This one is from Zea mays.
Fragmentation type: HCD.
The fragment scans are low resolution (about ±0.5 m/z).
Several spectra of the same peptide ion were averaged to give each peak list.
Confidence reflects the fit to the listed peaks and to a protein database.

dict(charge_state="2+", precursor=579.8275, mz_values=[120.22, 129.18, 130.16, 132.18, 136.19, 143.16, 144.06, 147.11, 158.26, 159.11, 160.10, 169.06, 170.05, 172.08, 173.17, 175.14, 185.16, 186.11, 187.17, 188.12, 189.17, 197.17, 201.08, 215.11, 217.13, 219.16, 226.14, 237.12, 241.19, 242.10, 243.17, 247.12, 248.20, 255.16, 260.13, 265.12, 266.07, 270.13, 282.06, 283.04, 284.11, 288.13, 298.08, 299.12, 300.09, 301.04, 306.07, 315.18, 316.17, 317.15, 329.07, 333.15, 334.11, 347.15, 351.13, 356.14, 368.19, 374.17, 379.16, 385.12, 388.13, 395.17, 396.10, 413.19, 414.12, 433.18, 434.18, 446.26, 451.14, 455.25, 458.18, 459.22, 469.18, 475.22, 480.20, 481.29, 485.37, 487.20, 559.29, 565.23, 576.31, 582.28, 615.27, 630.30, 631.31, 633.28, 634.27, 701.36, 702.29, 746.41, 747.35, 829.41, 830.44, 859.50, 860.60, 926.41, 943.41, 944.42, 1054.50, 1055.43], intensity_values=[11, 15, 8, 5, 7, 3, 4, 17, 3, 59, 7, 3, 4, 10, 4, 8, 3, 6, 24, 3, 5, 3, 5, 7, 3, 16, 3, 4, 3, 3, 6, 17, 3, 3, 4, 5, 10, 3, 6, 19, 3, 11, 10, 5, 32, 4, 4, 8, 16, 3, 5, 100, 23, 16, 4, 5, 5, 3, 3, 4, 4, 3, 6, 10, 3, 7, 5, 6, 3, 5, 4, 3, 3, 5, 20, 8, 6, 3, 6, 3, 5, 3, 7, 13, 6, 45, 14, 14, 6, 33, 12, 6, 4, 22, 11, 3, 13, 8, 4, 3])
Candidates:
* NGQLIGTQSLK | 99%
Modified residues: none | Molecular formula: C49H87N15O17 | Bond coverage: 9 of 10 | Order taken from the database: N1-G2
Explained peaks: y1 147.11, y2 260.13, y3 347.15, y4 475.22, y5 576.31, y6 633.28, y7 746.41, y8 859.50, b2 172.08, b3 300.09, b4 413.19, y2-NH3 243.17, y5-NH3 559.29, y6-H2O 615.27, b3-H2O 282.06, b3-NH3 283.04, b4-H2O 395.17, b4-NH3 396.10, b6-H2O 565.23, a2 144.06, a4 385.12, b4 isotope 414.12, y6 isotope 634.27, y7 isotope 747.35, y8 isotope 860.60